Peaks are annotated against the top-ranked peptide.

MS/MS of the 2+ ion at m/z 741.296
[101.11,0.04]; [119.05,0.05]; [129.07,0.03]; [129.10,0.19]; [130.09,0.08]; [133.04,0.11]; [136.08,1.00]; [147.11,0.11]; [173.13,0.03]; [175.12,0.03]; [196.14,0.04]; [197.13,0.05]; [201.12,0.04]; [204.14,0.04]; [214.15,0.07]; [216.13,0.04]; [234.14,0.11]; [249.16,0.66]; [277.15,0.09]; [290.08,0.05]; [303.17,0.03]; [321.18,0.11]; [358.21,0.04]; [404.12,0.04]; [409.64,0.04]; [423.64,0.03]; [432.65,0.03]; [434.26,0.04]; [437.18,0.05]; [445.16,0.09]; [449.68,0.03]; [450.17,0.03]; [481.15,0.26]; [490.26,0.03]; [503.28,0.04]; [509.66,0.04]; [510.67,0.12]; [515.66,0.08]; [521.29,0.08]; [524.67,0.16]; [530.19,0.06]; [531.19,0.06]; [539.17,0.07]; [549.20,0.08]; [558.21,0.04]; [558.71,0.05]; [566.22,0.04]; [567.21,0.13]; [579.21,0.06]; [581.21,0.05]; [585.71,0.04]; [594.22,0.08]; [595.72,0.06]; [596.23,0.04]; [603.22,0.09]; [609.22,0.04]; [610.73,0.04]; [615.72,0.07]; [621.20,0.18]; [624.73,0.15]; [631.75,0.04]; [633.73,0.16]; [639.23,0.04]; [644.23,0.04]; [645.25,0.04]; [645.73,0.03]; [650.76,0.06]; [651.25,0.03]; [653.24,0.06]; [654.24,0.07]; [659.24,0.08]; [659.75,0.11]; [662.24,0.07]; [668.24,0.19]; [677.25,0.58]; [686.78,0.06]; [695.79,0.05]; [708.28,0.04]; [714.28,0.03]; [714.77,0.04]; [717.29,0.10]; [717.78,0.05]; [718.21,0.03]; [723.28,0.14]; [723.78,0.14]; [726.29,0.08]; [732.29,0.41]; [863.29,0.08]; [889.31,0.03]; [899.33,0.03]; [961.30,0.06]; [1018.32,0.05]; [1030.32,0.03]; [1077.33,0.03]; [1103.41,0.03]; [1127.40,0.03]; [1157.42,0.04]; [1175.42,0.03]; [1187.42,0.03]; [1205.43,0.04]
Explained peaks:
ion	m/z
Y immonium	136.08
a2+	249.16
prec-H2O++	732.29
y1-H2O+	129.10
y1+	147.11
y3+	321.18
C(cam) immonium	133.04
y2+	234.14
y10++	603.22
b2+	277.15
y1-NH3+	130.09
y5+	521.29
y10-H2O++	594.22
b7+	961.30
y11-H2O++	650.76
b3+	437.18
y10+	1205.43
K immonium	101.11
y2-H2O+	216.13
y4+	434.26
y5-H2O+	503.28
y11-NH3++	651.25
y10-H2O+	1187.42
b5+	718.21
b8-H2O+	1030.32
y3-H2O+	303.17
Best hit: YIC[+57.0215]ENQDSISSK, carrying a calcium ion in place of two protons (+37.947 Da) at an undetermined site 0.90
From protein: Albumin (ALB, P02768); Measured neutral mass: 1480.577 Da

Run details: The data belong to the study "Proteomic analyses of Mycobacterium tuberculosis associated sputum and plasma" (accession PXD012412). The study covers Mycobacterium tuberculosis and Homo sapiens. Sample details: material: blood plasma; extract: FASP tryptic digest. Protein digestion was performed with trypsin. The fragmentation method was HCD, and the measurements were made on Q Exactive.